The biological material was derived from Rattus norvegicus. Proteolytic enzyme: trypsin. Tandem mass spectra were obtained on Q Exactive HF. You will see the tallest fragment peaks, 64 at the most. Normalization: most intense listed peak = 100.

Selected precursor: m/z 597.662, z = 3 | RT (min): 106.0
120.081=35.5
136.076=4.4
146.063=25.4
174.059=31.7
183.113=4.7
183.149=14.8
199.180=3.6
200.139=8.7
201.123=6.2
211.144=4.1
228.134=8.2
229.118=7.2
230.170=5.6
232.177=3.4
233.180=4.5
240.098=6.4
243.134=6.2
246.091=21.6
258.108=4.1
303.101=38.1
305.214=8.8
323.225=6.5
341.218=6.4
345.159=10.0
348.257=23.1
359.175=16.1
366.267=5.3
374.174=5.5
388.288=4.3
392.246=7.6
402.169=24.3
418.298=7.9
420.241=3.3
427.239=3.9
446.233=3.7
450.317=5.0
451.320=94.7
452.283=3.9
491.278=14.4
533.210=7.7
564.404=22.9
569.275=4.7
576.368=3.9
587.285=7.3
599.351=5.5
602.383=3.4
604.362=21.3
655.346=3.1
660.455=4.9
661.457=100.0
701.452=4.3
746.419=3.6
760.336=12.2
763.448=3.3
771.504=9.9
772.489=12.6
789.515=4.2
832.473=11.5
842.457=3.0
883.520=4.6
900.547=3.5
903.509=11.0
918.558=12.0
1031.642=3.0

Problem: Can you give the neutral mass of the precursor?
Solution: Subtract 1.00728 from the m/z and multiply the result by 3: 1789.964 Da.

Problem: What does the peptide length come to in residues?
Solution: Number of residues: 12.

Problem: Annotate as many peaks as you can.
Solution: y1+ = 451.32, y2+ = 564.40, y3+ = 661.46, y4+ = 789.52, y5+ = 918.56, y6+ = 1031.64, b1+ = 174.06, b2+ = 303.10, b3+ = 402.17, b4+ = 533.21, b6+ = 760.34, y4-H2O+ = 771.50, y4-NH3+ = 772.49, y5-H2O+ = 900.55, a1+ = 146.06, a3+ = 374.17, int(PI-CO) = 183.15, int(NL-CO) = 200.14, int(EV-CO) = 201.12, int(PI) = 211.14, int(NL) = 228.13, int(EV) = 229.12, int(EQ-H2O) = 240.10, int(IE) = 243.13, int(MN) = 246.09, int(EQ) = 258.11, int(NLI) = 341.22, int(VMN) = 345.16, int(MNL) = 359.18, whole tag = 305.21

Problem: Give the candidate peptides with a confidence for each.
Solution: {"(ac)-MEVMNLIEQPIK(tmtpro)": "99%"}

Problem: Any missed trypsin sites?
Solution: No missed sites.